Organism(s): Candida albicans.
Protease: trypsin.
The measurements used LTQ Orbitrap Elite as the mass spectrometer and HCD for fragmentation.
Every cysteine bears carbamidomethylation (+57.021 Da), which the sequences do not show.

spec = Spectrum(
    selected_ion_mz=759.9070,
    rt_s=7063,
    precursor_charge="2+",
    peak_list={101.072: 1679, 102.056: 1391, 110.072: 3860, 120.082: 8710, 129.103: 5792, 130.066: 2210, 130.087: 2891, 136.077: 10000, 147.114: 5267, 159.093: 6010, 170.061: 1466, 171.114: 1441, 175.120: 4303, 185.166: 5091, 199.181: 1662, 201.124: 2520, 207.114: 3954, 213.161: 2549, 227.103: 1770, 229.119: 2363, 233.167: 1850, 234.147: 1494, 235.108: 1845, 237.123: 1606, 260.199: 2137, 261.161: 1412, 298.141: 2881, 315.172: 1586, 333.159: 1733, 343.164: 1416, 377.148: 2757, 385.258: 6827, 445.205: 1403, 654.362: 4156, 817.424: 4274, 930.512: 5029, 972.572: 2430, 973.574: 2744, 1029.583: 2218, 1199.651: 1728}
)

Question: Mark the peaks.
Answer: 175.120 [y1 +R], 385.258 [y3 +PL], 654.362 [y6 +PGD], 817.424 [y7 +Y], 930.512 [y8 +I], 1029.583 [y9 +V], 377.148 [b4], 343.164 [internal GGDL], 120.082 [imm F], 136.077 [imm Y]

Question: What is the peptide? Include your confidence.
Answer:
  FGGDLVIYPGDPLR (prob. 99%)